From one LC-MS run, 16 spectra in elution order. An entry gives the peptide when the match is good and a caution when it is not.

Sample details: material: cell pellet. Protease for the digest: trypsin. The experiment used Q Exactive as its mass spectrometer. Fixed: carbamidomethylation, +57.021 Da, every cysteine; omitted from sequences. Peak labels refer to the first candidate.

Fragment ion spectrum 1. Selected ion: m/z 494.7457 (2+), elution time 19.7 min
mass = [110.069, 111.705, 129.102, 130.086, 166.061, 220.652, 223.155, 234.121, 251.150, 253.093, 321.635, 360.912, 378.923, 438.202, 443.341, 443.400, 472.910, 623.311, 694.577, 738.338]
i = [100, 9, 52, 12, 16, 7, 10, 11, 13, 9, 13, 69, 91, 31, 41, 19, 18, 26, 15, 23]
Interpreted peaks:
mz,ion
623.311,y5
738.338,y6
438.202,y7(2+)
251.150,b2
129.102,y1-H2O
130.086,y1-NH3
223.155,a2
110.069,immonium H
Peptide candidates:
1. IHDFQNSK | 0.90
Theoretical neutral mass: 987.4774 Da; Intensity explained: 46%; Order taken from the database: F4-K8

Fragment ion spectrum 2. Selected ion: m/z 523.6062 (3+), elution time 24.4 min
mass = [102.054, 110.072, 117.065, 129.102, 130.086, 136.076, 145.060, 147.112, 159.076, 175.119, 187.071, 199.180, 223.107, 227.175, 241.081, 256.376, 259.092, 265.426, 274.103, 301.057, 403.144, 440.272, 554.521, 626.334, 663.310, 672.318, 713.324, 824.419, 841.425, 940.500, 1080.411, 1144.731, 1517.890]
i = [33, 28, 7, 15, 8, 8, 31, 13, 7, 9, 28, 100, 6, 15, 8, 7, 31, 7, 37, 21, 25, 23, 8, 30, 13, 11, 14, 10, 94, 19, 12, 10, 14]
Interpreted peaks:
mz,ion
147.112,y1
440.272,y3
626.334,y5
841.425,y7
940.500,y8
227.175,b2
129.102,y1-H2O
130.086,y1-NH3
663.310,y12-NH3(2+)
824.419,b8-H2O
199.180,a2
117.065,internal SG-CO
145.060,internal SG
159.076,internal TG
187.071,internal GE
241.081,internal EE-H2O
259.092,internal EE
274.103,internal SGE
403.144,internal SGEE
102.054,immonium E
110.072,immonium H
Peptide candidates:
1. LLSGEEVNTGEHRK | 0.90
Theoretical neutral mass: 1567.7954 Da; Intensity explained: 82%; Order taken from the database: S3-E6, N8-T9, G10-E11, H12-R13

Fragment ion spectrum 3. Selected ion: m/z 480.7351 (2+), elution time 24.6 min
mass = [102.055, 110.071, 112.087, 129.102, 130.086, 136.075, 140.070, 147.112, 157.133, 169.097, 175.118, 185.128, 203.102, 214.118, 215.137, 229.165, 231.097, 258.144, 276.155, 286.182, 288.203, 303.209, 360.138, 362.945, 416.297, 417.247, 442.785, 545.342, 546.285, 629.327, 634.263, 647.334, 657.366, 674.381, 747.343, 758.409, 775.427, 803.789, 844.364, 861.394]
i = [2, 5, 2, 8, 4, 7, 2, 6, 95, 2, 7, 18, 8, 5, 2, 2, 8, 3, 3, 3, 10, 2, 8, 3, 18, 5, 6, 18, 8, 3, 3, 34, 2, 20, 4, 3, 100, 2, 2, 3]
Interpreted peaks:
mz,ion
147.112,y1
276.155,y2
634.263,y5
747.343,y6
861.394,y7
214.118,b2
129.102,y1-H2O
130.086,y1-NH3
258.144,y2-H2O
844.364,y7-NH3
102.055,immonium E
Peptide candidates:
1. VNLNEDEK | 0.90
Theoretical neutral mass: 959.4560 Da; Intensity explained: 10%; Order taken from the database: N4-D6
Further peaks fit a co-eluting peptide: AITEEIRK (2+, m/z 480.28): b2 185.128, y3 416.297, y4 545.342, y5 674.381, y6 775.427

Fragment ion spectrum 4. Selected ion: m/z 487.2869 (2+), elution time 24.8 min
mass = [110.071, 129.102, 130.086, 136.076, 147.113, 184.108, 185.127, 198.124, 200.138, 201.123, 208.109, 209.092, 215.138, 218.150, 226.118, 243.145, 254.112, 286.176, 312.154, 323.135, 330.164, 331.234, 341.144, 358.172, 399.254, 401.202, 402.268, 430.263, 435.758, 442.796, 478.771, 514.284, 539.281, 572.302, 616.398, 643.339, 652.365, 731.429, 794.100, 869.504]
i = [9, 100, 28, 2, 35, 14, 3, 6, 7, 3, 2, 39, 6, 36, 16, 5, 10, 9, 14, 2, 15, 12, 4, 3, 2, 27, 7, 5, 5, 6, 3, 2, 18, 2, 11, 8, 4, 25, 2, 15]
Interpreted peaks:
mz,ion
147.113,y1
218.150,y2
331.234,y3
402.268,y4
616.398,y6
731.429,y7
430.263,y8(2+)
243.145,b2
358.172,b3
572.302,b5
643.339,b6
129.102,y1-H2O
130.086,y1-NH3
200.138,y2-H2O
201.123,y2-NH3
226.118,b2-NH3
341.144,b3-NH3
478.771,prec-NH3(2+)
286.176,internal TLA
312.154,internal DTL-H2O
330.164,internal DTL
401.202,internal DTLA
Peptide candidates:
1. NKDTLAIAK | 0.99
Theoretical neutral mass: 972.5604 Da; Intensity explained: 72%; Order taken from the database: T4-L5

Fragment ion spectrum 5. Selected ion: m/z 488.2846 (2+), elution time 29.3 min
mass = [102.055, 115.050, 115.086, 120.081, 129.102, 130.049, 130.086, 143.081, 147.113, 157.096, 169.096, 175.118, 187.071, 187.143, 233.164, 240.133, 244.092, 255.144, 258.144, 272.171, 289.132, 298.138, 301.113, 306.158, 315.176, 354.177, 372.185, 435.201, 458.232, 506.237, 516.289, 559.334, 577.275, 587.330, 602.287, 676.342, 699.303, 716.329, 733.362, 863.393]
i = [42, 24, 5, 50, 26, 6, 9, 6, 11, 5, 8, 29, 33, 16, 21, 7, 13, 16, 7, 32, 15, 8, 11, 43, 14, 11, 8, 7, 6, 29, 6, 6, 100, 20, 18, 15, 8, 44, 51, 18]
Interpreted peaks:
mz,ion
147.113,y1
559.334,y5
516.289,b4
587.330,b5
129.102,y1-H2O
130.086,y1-NH3
258.144,y2-H2O
102.055,immonium E
Peptide candidates:
1. RYPVAIEK | 0.90
Theoretical neutral mass: 974.5549 Da; Intensity explained: 16%; Order taken from the database: R1-P3, I6-E7
Further peaks fit a co-eluting peptide: GGEGVAAEMR (2+, m/z 488.73): b2 115.050, y1 175.118, b3 244.092, b4 301.113, y2 306.158, y3 435.201, y4 506.237, y5 577.275, y6 676.342, y7 733.362

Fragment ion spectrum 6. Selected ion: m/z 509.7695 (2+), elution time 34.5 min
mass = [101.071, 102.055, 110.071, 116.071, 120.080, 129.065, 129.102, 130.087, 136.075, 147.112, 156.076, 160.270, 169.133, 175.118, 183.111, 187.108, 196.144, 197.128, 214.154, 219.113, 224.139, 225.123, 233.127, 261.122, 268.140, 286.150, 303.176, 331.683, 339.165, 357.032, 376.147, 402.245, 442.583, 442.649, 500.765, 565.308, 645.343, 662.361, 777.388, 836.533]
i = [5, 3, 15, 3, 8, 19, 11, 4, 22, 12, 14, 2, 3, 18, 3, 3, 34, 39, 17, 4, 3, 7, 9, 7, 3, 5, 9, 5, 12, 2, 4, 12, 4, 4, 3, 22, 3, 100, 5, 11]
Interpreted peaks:
mz,ion
175.118,y1
303.176,y2
402.245,y3
565.308,y4
662.361,y5
331.683,y5(2+)
777.388,y6
286.150,y2-NH3
224.139,b2-H2O
225.123,b2-NH3
339.165,b3-H2O
101.071,a1
214.154,a2
500.765,prec-H2O(2+)
233.127,internal PY-CO
261.122,internal PY
376.147,internal DPY
136.075,immonium Y
Peptide candidates:
1. QIDPYVQR | 0.99
Theoretical neutral mass: 1017.5243 Da; Intensity explained: 57%; Order taken from the database: Q1-I2

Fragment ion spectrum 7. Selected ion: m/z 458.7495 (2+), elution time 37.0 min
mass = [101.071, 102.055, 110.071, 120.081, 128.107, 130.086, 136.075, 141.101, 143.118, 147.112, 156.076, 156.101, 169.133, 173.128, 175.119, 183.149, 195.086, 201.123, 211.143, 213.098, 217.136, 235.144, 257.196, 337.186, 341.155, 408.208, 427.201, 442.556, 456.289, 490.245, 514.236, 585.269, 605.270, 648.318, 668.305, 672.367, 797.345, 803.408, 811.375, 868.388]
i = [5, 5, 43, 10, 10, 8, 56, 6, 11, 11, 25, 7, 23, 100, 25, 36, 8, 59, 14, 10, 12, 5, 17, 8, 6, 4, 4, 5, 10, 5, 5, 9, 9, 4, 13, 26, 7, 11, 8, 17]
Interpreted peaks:
mz,ion
175.119,y1
456.289,y4
672.367,y6
803.408,y7
217.136,a2
102.055,immonium E
Peptide candidates:
1. IMSELPAR | 0.90
Theoretical neutral mass: 915.4848 Da; Intensity explained: 14%; Order taken from the database: S3-E4, L5-A7

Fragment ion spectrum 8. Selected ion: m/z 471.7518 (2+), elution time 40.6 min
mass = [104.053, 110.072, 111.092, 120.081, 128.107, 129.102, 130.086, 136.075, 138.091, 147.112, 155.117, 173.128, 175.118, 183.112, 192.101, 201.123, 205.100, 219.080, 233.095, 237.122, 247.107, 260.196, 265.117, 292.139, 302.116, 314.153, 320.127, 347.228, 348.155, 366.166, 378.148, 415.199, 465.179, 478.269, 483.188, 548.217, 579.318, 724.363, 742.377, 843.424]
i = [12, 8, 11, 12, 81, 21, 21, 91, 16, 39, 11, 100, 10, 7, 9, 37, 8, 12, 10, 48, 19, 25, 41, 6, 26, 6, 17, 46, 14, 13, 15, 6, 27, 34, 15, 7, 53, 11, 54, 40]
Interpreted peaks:
mz,ion
147.112,y1
260.196,y2
347.228,y3
478.269,y4
579.318,y5
742.377,y6
843.424,y7
201.123,b2
129.102,y1-H2O
130.086,y1-NH3
724.363,y6-H2O
183.112,b2-H2O
173.128,a2
205.100,internal TM-CO
219.080,internal MS
233.095,internal TM
237.122,internal TY-CO
247.107,internal TY-H2O
265.117,internal TY
302.116,internal TMS-H2O
320.127,internal TMS
348.155,internal TYT-H2O
366.166,internal TYT
483.188,internal YTMS
104.053,immonium M
136.075,immonium Y
Peptide candidates:
1. VTYTMSIK | 0.99
Theoretical neutral mass: 941.4892 Da; Intensity explained: 78%; Order taken from the database: none

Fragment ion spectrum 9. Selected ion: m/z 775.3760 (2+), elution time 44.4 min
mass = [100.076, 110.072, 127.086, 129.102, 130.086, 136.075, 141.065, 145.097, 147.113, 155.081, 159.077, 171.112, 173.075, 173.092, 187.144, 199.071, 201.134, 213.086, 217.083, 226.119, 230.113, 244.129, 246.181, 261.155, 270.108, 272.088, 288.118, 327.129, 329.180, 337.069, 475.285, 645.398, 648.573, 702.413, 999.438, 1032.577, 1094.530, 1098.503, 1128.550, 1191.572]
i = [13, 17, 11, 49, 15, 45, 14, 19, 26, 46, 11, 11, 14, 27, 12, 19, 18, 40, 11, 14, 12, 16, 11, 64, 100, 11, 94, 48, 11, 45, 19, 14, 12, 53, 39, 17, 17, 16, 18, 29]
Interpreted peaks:
mz,ion
147.113,y1
261.155,y2
475.285,y4
645.398,y6
702.413,y7
173.092,b2
288.118,b3
129.102,y1-H2O
130.086,y1-NH3
244.129,y2-NH3
155.081,b2-H2O
270.108,b3-H2O
145.097,a2
171.112,internal GI
199.071,internal TD-H2O
213.086,internal PD
217.083,internal TD
327.129,internal PDN
329.180,internal TIN
136.075,immonium Y
Peptide candidates:
1. ATDAPDNYGGITINK | 0.99
Theoretical neutral mass: 1548.7420 Da; Intensity explained: 68%; Order taken from the database: A1-T2, A4-Y8, G10-I11, T12-I13

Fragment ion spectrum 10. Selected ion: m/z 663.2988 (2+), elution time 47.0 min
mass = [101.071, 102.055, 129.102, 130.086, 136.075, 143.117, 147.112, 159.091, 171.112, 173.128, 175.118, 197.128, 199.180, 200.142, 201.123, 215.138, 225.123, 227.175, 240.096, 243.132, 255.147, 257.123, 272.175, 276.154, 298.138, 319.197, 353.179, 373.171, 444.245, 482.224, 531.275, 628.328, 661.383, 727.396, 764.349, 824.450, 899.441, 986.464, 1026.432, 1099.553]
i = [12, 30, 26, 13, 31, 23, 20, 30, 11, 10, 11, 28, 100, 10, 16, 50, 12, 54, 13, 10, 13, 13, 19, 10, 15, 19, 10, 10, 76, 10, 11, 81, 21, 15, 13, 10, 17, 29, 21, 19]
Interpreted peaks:
mz,ion
175.118,y1
1026.432,y8
272.175,a2
101.071,immonium Q
102.055,immonium E
136.075,immonium Y
159.091,immonium W
Peptide candidates:
1. WLYENQGEMR | 0.60
2. NLADFTEEEEK as its M+1 isotope | 0.05
3. none of these | 0.35
Further peaks fit a co-eluting peptide: IILSGDVPSPAEK (2+, m/z 663.37): y1 147.112, b2 227.175, y2 276.154, y4 444.245, y5 531.275, y6 628.328, y7 727.396, y9 899.441

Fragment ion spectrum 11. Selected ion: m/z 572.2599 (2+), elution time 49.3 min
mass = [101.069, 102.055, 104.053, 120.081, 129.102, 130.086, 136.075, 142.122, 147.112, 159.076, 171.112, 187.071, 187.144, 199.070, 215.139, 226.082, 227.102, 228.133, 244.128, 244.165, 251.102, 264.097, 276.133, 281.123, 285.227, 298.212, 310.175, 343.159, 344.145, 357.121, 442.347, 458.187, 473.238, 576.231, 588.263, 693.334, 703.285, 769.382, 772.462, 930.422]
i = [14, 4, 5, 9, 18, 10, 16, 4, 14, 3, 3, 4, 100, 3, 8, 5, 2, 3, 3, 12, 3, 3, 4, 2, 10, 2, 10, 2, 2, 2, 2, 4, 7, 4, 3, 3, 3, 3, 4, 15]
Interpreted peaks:
mz,ion
147.112,y1
769.382,y6
129.102,y1-H2O
130.086,y1-NH3
226.082,b2-H2O
357.121,b3-H2O
703.285,b6-H2O
102.055,a1
104.053,immonium M
120.081,immonium F
Peptide candidates:
1. ENMAFQFEK | 0.90
Theoretical neutral mass: 1142.5066 Da; Intensity explained: 22%; Order taken from the database: E1-M3, A4-E8

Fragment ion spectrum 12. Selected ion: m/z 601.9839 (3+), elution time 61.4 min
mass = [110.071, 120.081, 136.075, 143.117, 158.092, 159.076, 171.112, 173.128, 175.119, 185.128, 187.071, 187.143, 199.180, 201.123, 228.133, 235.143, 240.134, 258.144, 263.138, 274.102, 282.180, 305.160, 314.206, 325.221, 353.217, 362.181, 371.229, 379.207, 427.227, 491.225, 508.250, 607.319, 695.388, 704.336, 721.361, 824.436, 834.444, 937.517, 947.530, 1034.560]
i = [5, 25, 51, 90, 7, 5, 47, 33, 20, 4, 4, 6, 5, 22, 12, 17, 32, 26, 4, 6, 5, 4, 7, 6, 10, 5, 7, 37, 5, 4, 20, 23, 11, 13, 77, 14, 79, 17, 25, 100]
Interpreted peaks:
mz,ion
175.119,y1
695.388,y6
824.436,y7
937.517,y8
263.138,b2
158.092,y1-NH3
235.143,a2
110.071,immonium H
120.081,immonium F
136.075,immonium Y
Peptide candidates:
1. VYFSADALIEAQHIAR | 0.90
Theoretical neutral mass: 1802.9315 Da; Intensity explained: 19%; Order taken from the database: V1-Y2, F3-L8, A11-A15
Further peaks fit a co-eluting peptide: AVSLLNVEGFR (2+, m/z 602.84): b2 171.112, b3 258.144, b4 371.229, y3 379.207, y4 508.250, y5 607.319, y6 721.361, y7 834.444, y8 947.530, y9 1034.560

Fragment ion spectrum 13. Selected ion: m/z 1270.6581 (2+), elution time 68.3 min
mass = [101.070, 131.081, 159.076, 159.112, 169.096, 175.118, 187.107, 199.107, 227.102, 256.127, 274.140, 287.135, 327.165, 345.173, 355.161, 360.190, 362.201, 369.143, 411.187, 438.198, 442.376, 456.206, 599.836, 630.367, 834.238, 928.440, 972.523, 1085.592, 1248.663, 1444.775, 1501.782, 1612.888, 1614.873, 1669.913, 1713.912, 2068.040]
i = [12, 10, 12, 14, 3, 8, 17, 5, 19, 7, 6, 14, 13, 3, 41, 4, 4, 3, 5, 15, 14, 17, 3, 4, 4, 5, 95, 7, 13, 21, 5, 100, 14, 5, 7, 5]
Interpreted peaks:
mz,ion
175.118,y1
630.367,y5
972.523,y9
1085.592,y10
1248.663,y11
1444.775,y13
1612.888,y15
1713.912,y16
2068.040,y19
187.107,b2
274.140,b3
345.173,b4
928.440,b9
169.096,b2-H2O
256.127,b3-H2O
327.165,b4-H2O
456.206,b5-NH3
159.112,a2
131.081,internal SA-CO
159.076,internal SA
199.107,internal TP
227.102,internal PE
287.135,internal SAQ
355.161,internal QPE
360.190,internal PVY
101.070,immonium Q
Peptide candidates:
1. SVSAQPEQTPAPVYLPGTSGVLWR | 0.90
Theoretical neutral mass: 2539.3071 Da; Intensity explained: 87%; Order taken from the database: S1-V2, P6-Q8, P10-A11, P12-V13, P16-S19, G20-W23

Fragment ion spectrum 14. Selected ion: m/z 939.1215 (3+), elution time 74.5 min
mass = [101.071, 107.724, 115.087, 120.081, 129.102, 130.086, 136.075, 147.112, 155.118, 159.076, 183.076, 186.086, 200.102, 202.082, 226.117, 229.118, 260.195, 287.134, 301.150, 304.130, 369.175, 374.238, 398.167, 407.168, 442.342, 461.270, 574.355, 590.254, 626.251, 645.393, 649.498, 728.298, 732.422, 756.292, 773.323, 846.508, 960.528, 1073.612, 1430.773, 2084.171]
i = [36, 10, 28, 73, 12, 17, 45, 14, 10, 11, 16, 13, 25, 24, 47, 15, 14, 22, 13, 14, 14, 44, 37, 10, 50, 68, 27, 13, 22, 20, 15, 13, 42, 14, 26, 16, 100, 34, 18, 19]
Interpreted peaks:
mz,ion
147.112,y1
260.195,y2
374.238,y3
461.270,y4
574.355,y5
645.393,y6
732.422,y7
960.528,y9
1073.612,y10
200.102,b2
301.150,b3
129.102,y1-H2O
130.086,y1-NH3
1430.773,y13-H2O
183.076,b2-NH3
159.076,internal TG
186.086,internal GQ
202.082,internal SN
226.117,internal PQ
229.118,internal ID
287.134,internal QTG
398.167,internal FSY
626.251,internal PQGDNN
101.071,immonium Q
120.081,immonium F
136.075,immonium Y
Peptide candidates:
1. AQTGQSFSYPQGDNNFIDLSALSNLK | 0.90
Theoretical neutral mass: 2814.3461 Da; Intensity explained: 76%; Order taken from the database: A1-Q2, G4-F16, D18-L19

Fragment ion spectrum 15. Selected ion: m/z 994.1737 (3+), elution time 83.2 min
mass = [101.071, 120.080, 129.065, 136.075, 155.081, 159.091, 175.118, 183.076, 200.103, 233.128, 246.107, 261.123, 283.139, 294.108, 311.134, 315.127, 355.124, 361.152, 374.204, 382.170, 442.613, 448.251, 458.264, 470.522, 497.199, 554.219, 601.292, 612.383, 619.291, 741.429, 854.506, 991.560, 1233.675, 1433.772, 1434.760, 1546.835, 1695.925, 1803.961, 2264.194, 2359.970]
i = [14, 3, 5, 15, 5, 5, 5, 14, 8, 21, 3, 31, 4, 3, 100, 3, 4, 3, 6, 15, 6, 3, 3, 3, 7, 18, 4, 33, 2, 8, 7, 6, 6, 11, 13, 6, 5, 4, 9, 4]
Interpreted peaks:
mz,ion
175.118,y1
612.383,y5
741.429,y6
854.506,y7
991.560,y8
1233.675,y10
1433.772,y12
1546.835,y13
1803.961,y16
2264.194,y20
183.076,b2
311.134,b3
382.170,b4
497.199,b5
554.219,b6
294.108,b3-NH3
155.081,a2
283.139,a3
200.103,internal AQ
233.128,internal YP-CO
246.107,internal SGT
261.123,internal YP
315.127,internal QAD
374.204,internal PYI
101.071,immonium Q
136.075,immonium Y
Peptide candidates:
1. [Gln->pyro-Glu]-QAQADGYPYISGTVIAEELHLEPIQVR | 0.99
Theoretical neutral mass: 2979.4978 Da; Intensity explained: 85%; Order taken from the database: Q1-A2, P8-S11, G12-V14, A16-E17, E18-L19, P23-V26

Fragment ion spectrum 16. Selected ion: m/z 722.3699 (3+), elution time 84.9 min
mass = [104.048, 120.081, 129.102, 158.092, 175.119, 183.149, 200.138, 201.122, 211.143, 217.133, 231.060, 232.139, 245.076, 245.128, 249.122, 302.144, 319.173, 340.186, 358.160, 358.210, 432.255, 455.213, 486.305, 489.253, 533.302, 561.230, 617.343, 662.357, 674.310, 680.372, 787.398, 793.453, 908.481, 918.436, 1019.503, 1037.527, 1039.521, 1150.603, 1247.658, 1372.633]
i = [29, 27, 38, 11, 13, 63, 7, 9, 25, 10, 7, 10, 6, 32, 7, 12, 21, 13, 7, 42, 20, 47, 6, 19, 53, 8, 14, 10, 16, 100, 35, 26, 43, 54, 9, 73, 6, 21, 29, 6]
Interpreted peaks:
mz,ion
175.119,y1
232.139,y2
319.173,y3
432.255,y4
533.302,y5
680.372,y6
793.453,y7
908.481,y8
1037.527,y9
1150.603,y10
1247.658,y11
231.060,b2
674.310,b6
787.398,b7
918.436,b8
1372.633,b12
158.092,y1-NH3
302.144,y3-NH3
662.357,y6-H2O
1019.503,y9-H2O
183.149,internal PI-CO
200.138,internal AK
201.122,internal IS
211.143,internal PI
217.133,internal PF-CO
245.076,internal ED
245.128,internal PF
249.122,internal FT
340.186,internal PIE
358.160,internal IED
358.210,internal PFL
455.213,internal PIED
486.305,internal KPFL
489.253,internal PFLM
120.081,immonium F
Peptide candidates:
1. DDAKPFLMPIEDIFTISGR | 0.95
2. DADKPFLMPIEDIFTISGR | 0.05
Theoretical neutral mass: 2164.0874 Da; Intensity explained: 90%; Order taken from the database: A3-F6